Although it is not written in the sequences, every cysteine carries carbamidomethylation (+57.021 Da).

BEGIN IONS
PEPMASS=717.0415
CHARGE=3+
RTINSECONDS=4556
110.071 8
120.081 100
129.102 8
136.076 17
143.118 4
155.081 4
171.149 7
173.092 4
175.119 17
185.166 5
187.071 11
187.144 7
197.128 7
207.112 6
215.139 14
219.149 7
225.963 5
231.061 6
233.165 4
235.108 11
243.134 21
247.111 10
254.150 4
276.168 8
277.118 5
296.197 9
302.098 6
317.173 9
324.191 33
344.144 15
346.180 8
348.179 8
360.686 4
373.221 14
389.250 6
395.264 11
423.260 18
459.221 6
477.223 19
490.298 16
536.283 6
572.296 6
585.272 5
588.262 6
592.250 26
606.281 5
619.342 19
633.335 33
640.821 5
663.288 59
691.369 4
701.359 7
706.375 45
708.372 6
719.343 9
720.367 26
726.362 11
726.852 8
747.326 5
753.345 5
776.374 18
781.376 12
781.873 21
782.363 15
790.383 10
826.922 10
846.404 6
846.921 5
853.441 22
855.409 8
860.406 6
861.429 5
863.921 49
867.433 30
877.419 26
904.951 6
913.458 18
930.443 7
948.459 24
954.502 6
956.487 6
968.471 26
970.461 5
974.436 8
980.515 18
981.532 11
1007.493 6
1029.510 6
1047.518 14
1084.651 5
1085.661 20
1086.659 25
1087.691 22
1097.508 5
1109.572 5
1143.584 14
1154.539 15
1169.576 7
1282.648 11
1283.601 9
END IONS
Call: (-17.03)-QLVVFQGNHYLFSPYPTR, 0.90
Calculated mass: 2148.0793 Da
Matched intensity: 46%
Order not fixed by the main ion series: Q1-V3, G7-N8
Fragment matches:
imm(H): 110.07
imm(F): 120.08
imm(Y): 136.08
y1+: 175.12
a2+: 197.13
b2-H2O+: 207.11
FS internal: 235.11
y2+: 276.17
a3+: 296.20
y5++: 317.17
b3+: 324.19
y6++: 360.69
y3+: 373.22
a4+: 395.26
b4+: 423.26
PYPT internal: 459.22
y4+: 536.28
y9++: 572.30
y5+: 633.34
y10++: 640.82
b12-H2O++: 706.38
y6+: 720.37
y12++: 726.36
y13-H2O++: 781.38
y13-NH3++: 781.87
y13++: 790.38
y14-NH3++: 855.41
y14++: 863.92
y7+: 867.43
y15-NH3++: 904.95
y15++: 913.46
y8+: 980.52
y9+: 1143.58
b10+: 1169.58
b11+: 1282.65
Apparently also in the isolation window: DDLFNTNATIVATLADACAR, 3+, precursor 718.01. Ions: b2+ 231.06, b3+ 344.14, y4+ 477.22, y5+ 592.25, y6+ 663.29, y7+ 776.37, y8+ 877.42, y9+ 948.46, y10+ 1047.52

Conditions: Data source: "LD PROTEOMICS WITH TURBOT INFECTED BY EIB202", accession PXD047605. The sample was prepared from Scophthalmus maximus. Conditions of this sample: material: liver lipid droplets; time: 48 hours post-injection; treatment: PBS injection (control). Protein cleavage by trypsin. Fragment spectra were generated by HCD and measured on Q Exactive HF.